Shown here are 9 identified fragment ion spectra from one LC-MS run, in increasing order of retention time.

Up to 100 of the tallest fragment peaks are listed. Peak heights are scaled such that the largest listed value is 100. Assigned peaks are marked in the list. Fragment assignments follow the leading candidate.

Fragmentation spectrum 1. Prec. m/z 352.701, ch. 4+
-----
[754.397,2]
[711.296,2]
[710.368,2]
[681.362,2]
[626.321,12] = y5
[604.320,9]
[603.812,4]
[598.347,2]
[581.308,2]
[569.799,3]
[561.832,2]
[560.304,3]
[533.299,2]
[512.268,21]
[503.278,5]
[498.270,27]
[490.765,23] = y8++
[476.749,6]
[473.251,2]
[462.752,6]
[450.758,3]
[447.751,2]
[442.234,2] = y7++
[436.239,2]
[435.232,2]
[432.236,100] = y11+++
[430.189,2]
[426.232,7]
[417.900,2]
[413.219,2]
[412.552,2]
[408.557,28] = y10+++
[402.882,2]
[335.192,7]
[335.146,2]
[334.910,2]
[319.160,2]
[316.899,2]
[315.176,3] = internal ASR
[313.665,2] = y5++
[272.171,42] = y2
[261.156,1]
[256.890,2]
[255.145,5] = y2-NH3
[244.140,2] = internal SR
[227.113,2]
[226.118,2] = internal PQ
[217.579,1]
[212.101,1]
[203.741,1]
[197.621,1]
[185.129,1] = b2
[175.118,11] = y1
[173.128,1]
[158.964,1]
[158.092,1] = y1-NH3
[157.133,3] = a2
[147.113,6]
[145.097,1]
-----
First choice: LASRPTRPQEPR (90%)

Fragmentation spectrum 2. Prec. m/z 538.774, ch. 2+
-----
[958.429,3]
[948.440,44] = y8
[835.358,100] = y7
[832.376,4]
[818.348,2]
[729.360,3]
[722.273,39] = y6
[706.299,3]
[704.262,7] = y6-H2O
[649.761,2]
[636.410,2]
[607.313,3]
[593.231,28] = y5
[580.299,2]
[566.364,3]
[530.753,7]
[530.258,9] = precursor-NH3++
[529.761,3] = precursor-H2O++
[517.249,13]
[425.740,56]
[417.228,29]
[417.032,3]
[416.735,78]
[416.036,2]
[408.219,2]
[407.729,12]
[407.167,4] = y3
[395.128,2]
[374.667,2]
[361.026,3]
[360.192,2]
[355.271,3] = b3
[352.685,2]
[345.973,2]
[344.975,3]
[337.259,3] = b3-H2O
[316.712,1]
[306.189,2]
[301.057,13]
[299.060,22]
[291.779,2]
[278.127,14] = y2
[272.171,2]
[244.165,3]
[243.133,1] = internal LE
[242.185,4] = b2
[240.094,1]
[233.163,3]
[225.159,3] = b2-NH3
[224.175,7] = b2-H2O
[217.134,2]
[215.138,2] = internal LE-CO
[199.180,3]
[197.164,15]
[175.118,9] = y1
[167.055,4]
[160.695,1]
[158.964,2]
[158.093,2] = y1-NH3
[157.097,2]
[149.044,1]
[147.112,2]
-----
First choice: KLLEGEECR (99%)

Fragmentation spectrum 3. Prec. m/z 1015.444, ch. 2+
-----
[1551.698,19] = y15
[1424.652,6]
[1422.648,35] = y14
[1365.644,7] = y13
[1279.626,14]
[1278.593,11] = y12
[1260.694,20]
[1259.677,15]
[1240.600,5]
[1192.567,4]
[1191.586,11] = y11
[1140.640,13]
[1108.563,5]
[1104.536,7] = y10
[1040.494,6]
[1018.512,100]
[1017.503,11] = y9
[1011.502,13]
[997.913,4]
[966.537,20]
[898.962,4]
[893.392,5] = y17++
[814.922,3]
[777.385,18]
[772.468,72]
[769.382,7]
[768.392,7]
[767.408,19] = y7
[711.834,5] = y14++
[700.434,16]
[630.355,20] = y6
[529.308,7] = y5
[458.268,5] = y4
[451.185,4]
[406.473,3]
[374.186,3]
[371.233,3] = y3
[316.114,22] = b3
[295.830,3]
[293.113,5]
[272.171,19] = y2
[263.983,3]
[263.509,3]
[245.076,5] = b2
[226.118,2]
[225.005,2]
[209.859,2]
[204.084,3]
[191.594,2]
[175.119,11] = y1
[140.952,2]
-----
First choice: EDAYEGSSSSSYHTASVPR (99%)

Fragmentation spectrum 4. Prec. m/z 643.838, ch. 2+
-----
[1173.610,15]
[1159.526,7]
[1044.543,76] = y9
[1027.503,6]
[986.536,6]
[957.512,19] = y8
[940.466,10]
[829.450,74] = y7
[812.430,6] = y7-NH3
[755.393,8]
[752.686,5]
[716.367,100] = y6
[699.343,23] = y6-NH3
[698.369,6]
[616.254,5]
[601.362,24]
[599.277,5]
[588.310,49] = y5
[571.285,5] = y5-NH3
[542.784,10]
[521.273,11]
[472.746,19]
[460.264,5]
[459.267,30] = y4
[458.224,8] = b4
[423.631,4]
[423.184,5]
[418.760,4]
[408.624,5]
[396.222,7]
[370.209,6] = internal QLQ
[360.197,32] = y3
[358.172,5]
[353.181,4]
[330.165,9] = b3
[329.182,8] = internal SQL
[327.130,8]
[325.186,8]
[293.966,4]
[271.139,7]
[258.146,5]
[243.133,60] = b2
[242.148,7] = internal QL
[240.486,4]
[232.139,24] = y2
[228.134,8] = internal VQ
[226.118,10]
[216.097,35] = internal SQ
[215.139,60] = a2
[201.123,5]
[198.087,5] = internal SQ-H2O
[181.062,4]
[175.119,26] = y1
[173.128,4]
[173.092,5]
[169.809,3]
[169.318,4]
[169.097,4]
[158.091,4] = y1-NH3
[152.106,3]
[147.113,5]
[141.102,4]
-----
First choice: LESQLQEVQGR (99%)

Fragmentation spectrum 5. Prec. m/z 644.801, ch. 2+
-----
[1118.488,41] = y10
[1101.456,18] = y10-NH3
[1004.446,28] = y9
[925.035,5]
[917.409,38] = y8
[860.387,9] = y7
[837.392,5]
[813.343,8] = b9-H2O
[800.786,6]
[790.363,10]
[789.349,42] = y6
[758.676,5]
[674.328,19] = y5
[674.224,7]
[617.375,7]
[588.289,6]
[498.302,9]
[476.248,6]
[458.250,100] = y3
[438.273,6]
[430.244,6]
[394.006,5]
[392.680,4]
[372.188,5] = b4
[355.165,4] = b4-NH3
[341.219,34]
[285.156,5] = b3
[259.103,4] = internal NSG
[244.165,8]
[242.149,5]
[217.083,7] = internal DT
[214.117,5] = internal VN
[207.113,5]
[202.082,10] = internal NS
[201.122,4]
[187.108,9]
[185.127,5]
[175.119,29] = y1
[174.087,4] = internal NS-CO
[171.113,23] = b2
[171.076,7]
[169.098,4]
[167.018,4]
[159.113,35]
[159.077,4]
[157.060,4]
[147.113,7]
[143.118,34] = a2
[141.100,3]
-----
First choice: AVNSGADTDPWR (99%)

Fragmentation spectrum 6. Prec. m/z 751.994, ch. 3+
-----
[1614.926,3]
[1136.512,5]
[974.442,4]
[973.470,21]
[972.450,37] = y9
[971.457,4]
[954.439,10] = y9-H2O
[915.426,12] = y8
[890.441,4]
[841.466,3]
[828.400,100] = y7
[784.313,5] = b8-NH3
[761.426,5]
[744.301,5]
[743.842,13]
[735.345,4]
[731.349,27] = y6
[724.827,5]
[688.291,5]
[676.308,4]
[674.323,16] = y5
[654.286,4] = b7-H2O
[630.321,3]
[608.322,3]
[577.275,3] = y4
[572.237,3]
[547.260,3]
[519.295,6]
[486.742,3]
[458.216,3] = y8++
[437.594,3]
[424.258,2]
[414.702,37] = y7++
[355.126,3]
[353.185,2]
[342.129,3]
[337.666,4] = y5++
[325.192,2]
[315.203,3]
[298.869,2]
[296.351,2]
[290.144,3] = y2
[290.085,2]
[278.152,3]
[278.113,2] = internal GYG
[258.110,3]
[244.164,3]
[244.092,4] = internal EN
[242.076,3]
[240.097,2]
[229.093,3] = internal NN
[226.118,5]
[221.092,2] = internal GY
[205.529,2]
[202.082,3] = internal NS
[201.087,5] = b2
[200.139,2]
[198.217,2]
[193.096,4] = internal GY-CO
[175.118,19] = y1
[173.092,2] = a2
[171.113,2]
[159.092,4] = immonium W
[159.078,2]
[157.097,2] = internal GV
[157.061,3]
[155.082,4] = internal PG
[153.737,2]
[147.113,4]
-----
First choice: AENNSGVESSSGYGSPGPTWDR (90%)

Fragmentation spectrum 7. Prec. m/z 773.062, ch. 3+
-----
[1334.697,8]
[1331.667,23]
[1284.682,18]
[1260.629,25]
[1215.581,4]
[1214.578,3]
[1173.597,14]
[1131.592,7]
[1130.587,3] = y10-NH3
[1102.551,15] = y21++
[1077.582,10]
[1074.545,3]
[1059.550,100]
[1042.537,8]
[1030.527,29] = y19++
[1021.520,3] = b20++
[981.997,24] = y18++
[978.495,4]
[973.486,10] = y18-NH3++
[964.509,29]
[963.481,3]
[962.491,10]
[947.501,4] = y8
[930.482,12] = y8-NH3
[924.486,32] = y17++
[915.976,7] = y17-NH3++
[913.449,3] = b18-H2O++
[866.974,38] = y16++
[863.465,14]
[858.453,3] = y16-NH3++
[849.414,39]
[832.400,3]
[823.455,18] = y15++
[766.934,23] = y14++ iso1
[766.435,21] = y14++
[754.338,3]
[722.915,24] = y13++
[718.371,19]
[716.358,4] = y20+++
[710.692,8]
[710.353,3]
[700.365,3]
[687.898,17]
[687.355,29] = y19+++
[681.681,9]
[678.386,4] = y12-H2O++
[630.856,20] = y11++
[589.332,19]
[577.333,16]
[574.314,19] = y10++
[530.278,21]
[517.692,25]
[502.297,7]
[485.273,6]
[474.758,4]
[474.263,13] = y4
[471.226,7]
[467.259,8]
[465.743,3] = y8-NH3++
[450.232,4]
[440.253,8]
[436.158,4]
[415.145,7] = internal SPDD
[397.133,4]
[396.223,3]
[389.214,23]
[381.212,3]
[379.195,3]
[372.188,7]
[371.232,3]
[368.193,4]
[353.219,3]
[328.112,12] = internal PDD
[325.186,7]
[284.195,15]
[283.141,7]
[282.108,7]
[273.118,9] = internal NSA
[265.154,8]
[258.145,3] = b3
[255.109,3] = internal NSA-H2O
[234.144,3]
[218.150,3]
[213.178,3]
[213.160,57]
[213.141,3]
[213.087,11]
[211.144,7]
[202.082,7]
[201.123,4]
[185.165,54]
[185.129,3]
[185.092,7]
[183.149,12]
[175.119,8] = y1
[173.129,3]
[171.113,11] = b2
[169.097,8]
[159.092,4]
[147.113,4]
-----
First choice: LGSPDDSNSALLSLPGYRPTTR (99%)
Further peaks fit a co-eluting peptide: VLASNPIMESIGNAK (2+), giving y1 147.11, b2 213.16, y2 218.15, b3 284.20, b4 371.23, y4 389.21, b5 485.27, y5 502.30, y6 589.33, y7 718.37, y8 849.41, y9 962.49, y10 1059.55, y11 1173.60, y12 1260.63, y13 1331.67

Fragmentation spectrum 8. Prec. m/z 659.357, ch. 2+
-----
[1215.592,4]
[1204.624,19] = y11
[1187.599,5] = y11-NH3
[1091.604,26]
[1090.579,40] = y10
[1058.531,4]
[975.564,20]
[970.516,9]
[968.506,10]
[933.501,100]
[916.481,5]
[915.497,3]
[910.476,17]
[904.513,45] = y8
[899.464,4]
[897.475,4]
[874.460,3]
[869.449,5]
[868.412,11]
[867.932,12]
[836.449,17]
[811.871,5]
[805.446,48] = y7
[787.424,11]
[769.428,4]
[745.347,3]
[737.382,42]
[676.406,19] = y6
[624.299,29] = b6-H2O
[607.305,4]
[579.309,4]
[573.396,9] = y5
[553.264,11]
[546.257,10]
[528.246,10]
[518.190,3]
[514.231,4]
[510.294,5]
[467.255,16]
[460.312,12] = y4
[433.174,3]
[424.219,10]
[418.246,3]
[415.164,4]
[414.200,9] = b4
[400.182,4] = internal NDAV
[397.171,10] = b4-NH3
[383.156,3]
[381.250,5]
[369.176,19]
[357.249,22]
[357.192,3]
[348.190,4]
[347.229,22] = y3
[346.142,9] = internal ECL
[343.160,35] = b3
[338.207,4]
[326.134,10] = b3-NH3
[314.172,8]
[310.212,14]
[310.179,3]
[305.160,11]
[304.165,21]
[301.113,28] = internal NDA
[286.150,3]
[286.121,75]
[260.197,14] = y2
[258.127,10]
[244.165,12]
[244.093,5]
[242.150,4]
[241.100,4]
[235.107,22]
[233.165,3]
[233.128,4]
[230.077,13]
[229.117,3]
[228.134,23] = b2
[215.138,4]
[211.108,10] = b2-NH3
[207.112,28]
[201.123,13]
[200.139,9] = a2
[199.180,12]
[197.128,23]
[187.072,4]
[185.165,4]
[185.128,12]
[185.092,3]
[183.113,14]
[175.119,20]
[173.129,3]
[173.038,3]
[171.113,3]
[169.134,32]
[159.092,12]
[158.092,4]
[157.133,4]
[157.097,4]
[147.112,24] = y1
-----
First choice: INDAVECLLSLK (99%)

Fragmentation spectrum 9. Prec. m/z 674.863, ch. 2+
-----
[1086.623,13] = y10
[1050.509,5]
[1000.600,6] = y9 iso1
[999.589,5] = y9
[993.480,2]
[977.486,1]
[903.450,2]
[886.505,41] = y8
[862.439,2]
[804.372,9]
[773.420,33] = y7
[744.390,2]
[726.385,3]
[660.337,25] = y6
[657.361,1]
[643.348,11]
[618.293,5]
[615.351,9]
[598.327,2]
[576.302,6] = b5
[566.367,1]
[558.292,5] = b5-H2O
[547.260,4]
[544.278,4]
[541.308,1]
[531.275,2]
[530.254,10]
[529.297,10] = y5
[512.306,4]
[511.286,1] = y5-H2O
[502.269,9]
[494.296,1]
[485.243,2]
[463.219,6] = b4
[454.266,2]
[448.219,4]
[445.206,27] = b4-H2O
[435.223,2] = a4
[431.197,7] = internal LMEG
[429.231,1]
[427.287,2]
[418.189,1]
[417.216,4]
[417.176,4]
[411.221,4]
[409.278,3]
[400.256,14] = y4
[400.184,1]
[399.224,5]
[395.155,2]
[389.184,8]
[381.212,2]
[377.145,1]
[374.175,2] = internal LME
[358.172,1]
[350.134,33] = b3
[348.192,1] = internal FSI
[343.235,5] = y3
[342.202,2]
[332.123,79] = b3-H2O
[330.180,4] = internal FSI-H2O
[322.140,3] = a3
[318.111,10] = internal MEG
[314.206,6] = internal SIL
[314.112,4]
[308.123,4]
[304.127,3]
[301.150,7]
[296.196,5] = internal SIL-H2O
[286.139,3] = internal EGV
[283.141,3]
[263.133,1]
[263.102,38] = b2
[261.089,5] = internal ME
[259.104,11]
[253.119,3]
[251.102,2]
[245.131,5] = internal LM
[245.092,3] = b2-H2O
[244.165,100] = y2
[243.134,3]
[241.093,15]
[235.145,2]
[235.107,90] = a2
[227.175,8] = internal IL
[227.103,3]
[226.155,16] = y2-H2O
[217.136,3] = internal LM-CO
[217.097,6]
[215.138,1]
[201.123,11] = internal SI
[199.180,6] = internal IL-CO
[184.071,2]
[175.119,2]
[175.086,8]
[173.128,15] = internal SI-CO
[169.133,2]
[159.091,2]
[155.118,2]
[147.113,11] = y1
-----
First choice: DFSILLMEGVPK (99%)

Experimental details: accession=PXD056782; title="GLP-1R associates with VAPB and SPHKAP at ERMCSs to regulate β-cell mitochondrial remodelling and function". The sample derives from Rattus norvegicus. Protease for the digest: trypsin. The measurements used Q Exactive as the mass spectrometer and HCD for fragmentation.